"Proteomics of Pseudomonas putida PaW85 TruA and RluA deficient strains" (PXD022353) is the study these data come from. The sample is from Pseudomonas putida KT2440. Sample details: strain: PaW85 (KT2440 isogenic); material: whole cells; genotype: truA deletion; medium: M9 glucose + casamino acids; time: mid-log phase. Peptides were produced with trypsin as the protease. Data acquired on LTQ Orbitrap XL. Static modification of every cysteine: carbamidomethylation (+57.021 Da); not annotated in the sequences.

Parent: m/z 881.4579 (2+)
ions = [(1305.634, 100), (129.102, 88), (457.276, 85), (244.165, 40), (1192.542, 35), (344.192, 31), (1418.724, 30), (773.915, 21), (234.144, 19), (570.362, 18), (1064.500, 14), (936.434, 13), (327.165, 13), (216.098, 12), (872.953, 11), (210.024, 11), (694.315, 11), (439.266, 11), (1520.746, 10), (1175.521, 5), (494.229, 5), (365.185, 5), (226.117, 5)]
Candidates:
- TNKIIQQLEAEQ(+0.98)MSK [0.50]
- TNKIIQQIEAEQ(+0.98)MSK [0.50]
The I/L forms fit the peaks equally well.
Interpreted peaks, taking the likeliest candidate: {"129.10": "y1-18", "216.10": "b2", "234.14": "y2", "327.17": "b3-17", "344.19": "b3", "365.19": "y3", "439.27": "b4-18", "457.28": "b4", "494.23": "y4", "570.36": "b5", "694.32": "y6", "773.92": "y13^2+", "872.95": "prec-17^2+", "936.43": "y8", "1064.50": "y9", "1175.52": "y10-17", "1192.54": "y10", "1305.63": "y11", "1418.72": "y12"}